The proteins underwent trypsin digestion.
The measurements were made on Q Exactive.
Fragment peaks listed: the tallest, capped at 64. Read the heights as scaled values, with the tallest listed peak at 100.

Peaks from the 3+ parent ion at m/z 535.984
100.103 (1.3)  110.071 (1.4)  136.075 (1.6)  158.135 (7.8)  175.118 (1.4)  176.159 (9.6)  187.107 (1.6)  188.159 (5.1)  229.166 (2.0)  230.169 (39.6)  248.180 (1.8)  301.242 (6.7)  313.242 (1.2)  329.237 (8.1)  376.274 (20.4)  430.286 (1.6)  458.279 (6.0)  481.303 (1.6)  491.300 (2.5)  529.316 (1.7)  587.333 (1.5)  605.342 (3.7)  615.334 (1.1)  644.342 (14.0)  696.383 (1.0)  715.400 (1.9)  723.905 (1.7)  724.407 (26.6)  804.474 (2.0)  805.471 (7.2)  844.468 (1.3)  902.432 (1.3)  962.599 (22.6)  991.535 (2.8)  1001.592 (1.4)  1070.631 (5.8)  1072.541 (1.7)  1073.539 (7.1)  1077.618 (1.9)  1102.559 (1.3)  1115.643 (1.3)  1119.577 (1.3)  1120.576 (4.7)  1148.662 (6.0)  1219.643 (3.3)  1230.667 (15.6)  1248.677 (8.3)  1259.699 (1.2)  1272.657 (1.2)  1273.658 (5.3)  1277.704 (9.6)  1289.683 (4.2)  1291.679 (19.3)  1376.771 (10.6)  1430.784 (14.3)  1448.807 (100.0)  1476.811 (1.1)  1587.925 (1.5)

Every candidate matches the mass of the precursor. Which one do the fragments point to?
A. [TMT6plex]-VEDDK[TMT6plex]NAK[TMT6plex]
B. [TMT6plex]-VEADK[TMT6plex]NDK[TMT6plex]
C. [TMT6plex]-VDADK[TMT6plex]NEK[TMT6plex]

The answer is B. Matches among the b and y ions: 6 for A, 14 for B and 4 for C.

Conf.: 99%
Assignments: 230.169 = intact tag, 962.599 = y4, 376.274 = y1, 1230.667 = b7, 644.342 = b4, 1277.704 = y7, 329.237 = b1, 301.242 = a1, 1148.662 = y6, 458.279 = b2, 605.342 = y3, 491.300 = y2, 1077.618 = y5, 529.316 = b3, 430.286 = a2, 587.333 = y3-H2O, 1001.592 = b5, 1115.643 = b6, 1259.699 = y7-H2O